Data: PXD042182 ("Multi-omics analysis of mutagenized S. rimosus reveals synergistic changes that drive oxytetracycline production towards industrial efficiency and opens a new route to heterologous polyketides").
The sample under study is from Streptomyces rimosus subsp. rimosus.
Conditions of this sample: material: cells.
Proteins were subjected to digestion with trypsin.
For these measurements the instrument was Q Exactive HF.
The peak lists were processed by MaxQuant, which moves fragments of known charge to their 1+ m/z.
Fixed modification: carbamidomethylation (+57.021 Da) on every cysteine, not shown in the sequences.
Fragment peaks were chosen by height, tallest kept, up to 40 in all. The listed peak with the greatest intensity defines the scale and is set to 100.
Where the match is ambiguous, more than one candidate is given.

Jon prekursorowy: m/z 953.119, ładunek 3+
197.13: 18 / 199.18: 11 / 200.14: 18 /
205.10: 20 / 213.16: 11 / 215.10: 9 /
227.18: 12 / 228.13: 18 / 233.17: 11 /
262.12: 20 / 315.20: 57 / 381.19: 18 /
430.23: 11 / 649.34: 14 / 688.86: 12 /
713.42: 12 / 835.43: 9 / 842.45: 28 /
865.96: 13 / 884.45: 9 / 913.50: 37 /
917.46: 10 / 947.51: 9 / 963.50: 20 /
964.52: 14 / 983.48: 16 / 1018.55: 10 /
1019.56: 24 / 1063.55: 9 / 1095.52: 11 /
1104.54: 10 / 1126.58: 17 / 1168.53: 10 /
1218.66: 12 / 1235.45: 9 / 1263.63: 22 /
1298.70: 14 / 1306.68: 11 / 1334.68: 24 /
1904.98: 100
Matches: {"GFGFIEQDGGGPDVFAHYSNIAAQGFR": "90%"}
Modifications: none
Theoretical neutral mass: 2856.3256 Da
Matched intensity: 24%
Bond coverage: 8 of 26
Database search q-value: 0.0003
Observed mass: 2856.335 Da
Marked peaks: 205.10 b2, 262.12 b3, 430.23 y8-NH3++, 649.34 y6, 963.50 y9, 1095.52 y21-NH3++, 1126.58 y10, 1168.53 y22++, 1263.63 y11, 1334.68 y12